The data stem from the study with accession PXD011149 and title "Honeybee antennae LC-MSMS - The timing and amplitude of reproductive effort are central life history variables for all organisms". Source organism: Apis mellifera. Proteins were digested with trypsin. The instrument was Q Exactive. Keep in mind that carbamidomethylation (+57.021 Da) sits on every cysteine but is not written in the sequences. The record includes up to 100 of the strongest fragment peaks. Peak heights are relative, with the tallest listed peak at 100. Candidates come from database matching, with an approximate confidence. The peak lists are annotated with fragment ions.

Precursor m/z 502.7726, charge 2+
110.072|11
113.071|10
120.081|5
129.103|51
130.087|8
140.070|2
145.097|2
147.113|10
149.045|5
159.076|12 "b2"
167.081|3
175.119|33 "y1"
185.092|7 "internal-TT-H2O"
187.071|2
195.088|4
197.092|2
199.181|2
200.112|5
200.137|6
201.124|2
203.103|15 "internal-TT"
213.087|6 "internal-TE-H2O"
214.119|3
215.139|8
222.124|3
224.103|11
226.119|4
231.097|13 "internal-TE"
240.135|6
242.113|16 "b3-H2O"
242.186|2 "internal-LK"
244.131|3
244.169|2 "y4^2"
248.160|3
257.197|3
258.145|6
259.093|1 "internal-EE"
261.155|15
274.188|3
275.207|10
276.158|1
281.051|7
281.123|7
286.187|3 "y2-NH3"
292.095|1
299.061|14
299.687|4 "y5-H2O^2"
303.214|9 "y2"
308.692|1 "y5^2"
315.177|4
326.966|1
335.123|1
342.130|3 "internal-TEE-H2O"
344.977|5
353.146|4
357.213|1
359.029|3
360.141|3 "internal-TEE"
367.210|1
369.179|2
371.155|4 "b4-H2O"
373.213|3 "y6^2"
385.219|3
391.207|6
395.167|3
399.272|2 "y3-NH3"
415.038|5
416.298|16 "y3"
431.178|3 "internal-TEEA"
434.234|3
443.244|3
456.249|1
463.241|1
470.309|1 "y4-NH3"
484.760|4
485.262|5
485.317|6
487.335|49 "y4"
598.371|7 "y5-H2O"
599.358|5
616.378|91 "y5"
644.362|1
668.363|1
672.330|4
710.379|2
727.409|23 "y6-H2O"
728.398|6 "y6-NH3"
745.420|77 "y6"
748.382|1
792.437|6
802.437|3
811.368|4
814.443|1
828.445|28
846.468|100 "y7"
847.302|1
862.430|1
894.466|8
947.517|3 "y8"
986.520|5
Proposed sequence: GTTEEALKR (high, 99%)
Theoretical neutral mass: 1003.5298 Da | Error: +0.8 ppm | Matched intensity: 58% | Backbone bonds with an ion: 8 of 8 | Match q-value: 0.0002 | Precursor neutral mass: 1003.531 Da